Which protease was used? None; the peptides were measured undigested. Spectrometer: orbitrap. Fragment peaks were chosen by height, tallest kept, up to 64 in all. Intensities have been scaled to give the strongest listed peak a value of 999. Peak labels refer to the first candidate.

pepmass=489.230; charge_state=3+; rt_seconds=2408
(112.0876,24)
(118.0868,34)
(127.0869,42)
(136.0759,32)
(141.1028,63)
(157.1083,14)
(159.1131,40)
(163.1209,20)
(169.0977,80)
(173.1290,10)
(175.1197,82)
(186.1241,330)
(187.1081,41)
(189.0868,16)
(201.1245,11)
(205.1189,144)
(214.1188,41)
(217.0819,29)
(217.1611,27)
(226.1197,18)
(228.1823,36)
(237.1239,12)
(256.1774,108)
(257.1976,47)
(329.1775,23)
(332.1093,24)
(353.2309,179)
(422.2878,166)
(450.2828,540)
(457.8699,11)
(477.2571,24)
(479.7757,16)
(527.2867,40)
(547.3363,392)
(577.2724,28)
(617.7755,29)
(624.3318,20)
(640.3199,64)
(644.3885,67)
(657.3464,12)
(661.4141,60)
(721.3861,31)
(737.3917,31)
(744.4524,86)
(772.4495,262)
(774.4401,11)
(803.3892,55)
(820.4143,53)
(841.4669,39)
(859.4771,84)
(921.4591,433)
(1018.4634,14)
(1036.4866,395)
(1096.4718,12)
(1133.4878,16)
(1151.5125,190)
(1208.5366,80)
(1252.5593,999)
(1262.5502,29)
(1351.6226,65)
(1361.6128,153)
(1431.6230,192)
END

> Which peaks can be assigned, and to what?
175.1197 -> y1, 657.3464 -> y4, 329.1775 -> y4^2, 820.4143 -> y5, 921.4591 -> y6, 1036.4866 -> y7, 1151.5125 -> y8, 1252.5593 -> y9, 1351.6226 -> y10, 214.1188 -> b2, 157.1083 -> y1-H2O, 477.2571 -> y3-NH3, 640.3199 -> y4-NH3, 803.3892 -> y5-NH3, 617.7755 -> y9-H2O^2, 186.1241 -> a2, 173.1290 -> internal VT-CO, 189.0868 -> internal TD-CO, 201.1245 -> internal VT, 217.0819 -> internal TD, 332.1093 -> internal TDD, 112.0876 -> imm. R-NH3, 136.0759 -> imm. Y

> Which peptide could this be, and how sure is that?
NVTDDTYYYRR
Conf.: confident, 99%
Alternatives: none found
Probably mixed in: RVPPPPQSV [z=2] - 118.0868 -> y1, 205.1189 -> y2, 256.1774 -> b2, 353.2309 -> b3, 450.2828 -> b4, 527.2867 -> y5, 547.3363 -> b5, 624.3318 -> y6, 644.3885 -> b6, 721.3861 -> y7, 772.4495 -> b7, 859.4771 -> b8